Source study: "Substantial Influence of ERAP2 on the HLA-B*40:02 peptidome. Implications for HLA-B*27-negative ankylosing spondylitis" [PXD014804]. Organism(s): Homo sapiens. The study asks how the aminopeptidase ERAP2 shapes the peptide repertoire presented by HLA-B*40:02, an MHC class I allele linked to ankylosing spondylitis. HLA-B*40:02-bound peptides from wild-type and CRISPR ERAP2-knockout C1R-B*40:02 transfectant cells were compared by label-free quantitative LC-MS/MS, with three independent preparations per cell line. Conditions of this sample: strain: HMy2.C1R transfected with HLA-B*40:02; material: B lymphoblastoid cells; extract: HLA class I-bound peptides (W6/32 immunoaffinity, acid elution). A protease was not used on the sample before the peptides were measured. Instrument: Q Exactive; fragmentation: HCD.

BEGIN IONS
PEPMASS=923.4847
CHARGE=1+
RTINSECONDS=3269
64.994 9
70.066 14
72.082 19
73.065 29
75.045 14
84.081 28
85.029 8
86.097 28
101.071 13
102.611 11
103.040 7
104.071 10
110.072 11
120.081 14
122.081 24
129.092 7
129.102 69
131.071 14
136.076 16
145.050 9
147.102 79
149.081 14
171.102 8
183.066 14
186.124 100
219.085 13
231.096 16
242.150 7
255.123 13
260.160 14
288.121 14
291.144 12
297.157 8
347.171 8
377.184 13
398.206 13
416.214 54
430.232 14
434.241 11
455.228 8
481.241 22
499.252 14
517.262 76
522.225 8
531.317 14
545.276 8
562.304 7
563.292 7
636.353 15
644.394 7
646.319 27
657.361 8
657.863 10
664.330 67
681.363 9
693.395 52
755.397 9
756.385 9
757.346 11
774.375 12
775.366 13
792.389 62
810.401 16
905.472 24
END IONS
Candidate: TEGKTFQL (firm, 99%)
PTMs: none
Theoretical neutral mass: 922.4760 Da
Precursor mass error: +1.5 ppm
Explained intensity: 44%
Bonds covered: 6 of 7
From protein: Glycine--tRNA ligase (GARS1, P41250)
Residues: 544-551
Taxon: Homo sapiens
Neutral mass: 922.477 Da
Annotation:
y2	260.16
y6	693.40
b2	231.10
b3	288.12
b4	416.21
b5	517.26
b6	664.33
b7	792.39
y2-H2O	242.15
b4-H2O	398.21
b5-H2O	499.25
b6-H2O	646.32
b7-H2O	774.38
b7-NH3	775.37
prec-H2O	905.47
int(TFQ)	377.18
int(GKTF)	434.24
K-NH3 immonium	84.08
L/I immonium	86.10
Q immonium	101.07
F immonium	120.08